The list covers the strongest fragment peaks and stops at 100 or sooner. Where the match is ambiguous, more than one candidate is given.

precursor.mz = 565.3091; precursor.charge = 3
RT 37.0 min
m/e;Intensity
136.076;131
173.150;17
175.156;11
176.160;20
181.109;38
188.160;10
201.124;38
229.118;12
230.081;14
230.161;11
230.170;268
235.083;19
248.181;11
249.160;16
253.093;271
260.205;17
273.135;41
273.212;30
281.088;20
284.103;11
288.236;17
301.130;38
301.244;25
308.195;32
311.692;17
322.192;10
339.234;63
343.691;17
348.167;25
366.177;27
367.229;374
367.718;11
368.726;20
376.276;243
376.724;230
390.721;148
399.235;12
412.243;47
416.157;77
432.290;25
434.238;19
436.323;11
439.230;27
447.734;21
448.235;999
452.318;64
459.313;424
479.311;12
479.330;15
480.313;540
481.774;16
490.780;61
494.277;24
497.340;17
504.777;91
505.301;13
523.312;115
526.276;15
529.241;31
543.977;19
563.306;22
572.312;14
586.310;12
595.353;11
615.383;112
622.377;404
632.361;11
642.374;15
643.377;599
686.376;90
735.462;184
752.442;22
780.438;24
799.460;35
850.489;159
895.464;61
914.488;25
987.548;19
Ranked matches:
1. [TMT6plex]-HLYHDLYM[Oxidation]K[TMT6plex] (0.99)
Modifications: a TMT 6/10/11-plex tag on the N-terminus, oxidation on M8 and a TMT 6/10/11-plex tag on K9
Elemental formula: C73[13C]8H122N16[15N]2O19S
Calculated mass: 1692.9063 Da
Intensity explained: 86%
Bond coverage: 8 of 8
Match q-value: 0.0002
Protein match: Large ribosomal subunit protein eL19 (RpL19, P36241)
Protein positions: 118-126
Observed mass: 1692.905 Da
What each peak is: {"b(5)^2": 448.235, "b(3)": 643.377, "b(2)": 480.313, "y(2)-CH4SO": 459.313, "y(3)-CH4SO": 622.377, "b(1)": 367.229, "int. HD": 253.093, "whole tag": 230.170, "y(1)": 376.276, "y(4)-CH4SO": 735.462, "y(5)-CH4SO": 850.489, "b(4)^2": 390.721, "imm Y": 136.076, "y(2)": 523.312, "a(3)": 615.383, "b(6)^2": 504.777, "y(3)": 686.376, "int. YHD": 416.157, "a(2)": 452.318, "a(1)": 339.234, "b(5)": 895.464, "int. YH-CO": 273.135, "int. DL-CO": 201.124, "int. YH": 301.130, "y(4)": 799.460, "int. LYHD": 529.241, "b(5)-H2O^2": 439.230, "int. HDL": 366.177, "y(5)": 914.488, "b(4)": 780.438, "y(6)-CH4SO^2": 494.277, "a(4)": 752.442, "p-CH4SO^3": 543.977, "y(6)-CH4SO": 987.548, "y(3)-CH4SO^2": 311.692, "y(3)^2": 343.691, "y(6)^2": 526.276, "y(2)-H2O": 505.301, "int. DL": 229.118, "b(7)^2": 586.310, "b(3)^2": 322.192}

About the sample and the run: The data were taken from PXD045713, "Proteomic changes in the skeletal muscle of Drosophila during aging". Sample origin: Drosophila melanogaster. Recorded for this sample: run type: fraction series; strain: w1118; material: thorax (skeletal muscle), male; mixed conditions: age 1 week and 8 weeks; fraction: 1. Digested with trypsin. Instrument used: Orbitrap Fusion. Fragmentation used: HCD.